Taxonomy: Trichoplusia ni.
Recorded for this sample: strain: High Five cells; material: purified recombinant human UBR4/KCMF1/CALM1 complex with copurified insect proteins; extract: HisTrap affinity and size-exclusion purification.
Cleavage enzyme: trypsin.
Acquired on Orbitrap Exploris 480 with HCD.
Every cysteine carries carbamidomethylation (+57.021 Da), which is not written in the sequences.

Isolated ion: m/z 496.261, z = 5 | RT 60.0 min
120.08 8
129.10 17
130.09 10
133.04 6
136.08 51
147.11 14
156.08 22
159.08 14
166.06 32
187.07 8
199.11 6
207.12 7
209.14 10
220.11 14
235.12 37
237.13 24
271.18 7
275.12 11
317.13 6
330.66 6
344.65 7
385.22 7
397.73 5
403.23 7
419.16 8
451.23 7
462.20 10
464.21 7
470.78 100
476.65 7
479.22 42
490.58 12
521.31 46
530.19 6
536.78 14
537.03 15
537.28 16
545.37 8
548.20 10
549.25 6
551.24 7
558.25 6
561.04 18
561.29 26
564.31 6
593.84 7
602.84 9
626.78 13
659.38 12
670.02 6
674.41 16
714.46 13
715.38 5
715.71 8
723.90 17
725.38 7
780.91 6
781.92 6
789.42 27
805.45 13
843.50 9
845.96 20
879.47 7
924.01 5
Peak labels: 147.11: y(1) | 602.84: y(10)++ | 659.38: y(11)++ | 723.90: y(12)++ | 789.42: y(13)++ | 845.96: y(14)++ | 564.31: y(14)+++ | 924.01: y(16)++ | 237.13: b(2) | 344.65: b(6)++ | 129.10: y(1)-H2O | 130.09: y(1)-NH3 | 593.84: y(10)-H2O++ | 715.38: y(12)-NH3++ | 780.91: y(13)-NH3++ | 209.14: a(2) | 133.04: immonium C(cam)
Proposed peptide: VHPHCGVIMELRETTAERITK
Certainty: 90%
Runners-up: -
PTMs: only the fixed ones; Formula: C105H177N33O32S2; Matched intensity: 22%; Bonds covered: 9 of 20; Source protein: Midasin (LOC113494871, A0A7E5VLK3); Measured neutral mass: 2476.269 Da; Stretches of unproven order: V1-H2, P3-C5, R12-T20